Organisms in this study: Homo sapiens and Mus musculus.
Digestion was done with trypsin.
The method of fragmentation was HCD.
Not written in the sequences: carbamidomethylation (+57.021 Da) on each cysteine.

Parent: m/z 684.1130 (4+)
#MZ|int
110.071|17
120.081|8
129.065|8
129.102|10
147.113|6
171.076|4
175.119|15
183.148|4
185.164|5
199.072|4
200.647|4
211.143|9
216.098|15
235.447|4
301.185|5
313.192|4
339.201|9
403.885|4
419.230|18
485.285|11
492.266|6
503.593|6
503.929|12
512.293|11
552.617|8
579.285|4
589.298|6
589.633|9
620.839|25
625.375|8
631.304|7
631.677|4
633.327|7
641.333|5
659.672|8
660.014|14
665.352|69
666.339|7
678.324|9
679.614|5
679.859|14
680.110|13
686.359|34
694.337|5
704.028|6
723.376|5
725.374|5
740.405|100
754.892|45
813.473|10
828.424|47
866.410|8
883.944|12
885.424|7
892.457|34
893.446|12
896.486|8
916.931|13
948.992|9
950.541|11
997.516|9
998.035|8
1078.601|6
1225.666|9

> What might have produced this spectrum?
1) RNAAVIDPLQFHMGVDRPGVTNVAR: 99%

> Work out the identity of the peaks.
740.405 [b7]; 665.352 [y18^3]; 828.424 [y15^2]; 754.892 [y14^2]; 686.359 [y13^2]; 892.457 [y16^2]; 620.839 [y12^2]; 419.230 [b8^2]; 110.071 [imm. H]; 216.098 [internal-TN]; 175.119 [y1]; 679.859 [precursor-NH3^4]; 680.110 [precursor-NH3^4+i]; 883.944 [y16-NH3^2]; 512.293 [b5]; 950.541 [b9]; 485.285 [y9^2]; 1225.666 [b11]; 997.516 [y18^2]; 211.143 [internal-PL]; 339.201 [internal-PLQ]; 948.992 [y17^2]; 120.081 [imm. F]; 625.375 [b6]; 552.617 [y15^3]; 1078.601 [b10]; 503.593 [y14^3]; 679.614 [precursor-H2O^4]; 725.374 [b20^3]; 723.376 [b7-NH3]; 183.148 [internal-PL-CO]; 313.192 [b6^2]

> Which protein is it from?
Ribosomal protein S6 kinase alpha-5 (Rps6ka5, Q8C050, Mus musculus), residues 385 to 409.

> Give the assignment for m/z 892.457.
What appears at m/z 892.457 is y16^2, namely the last 16 residues (QFHMGVDRPGVTNVAR), charge 2+.

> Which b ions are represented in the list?
b5, b6, b7, b8, b9, b10, b11 and b20.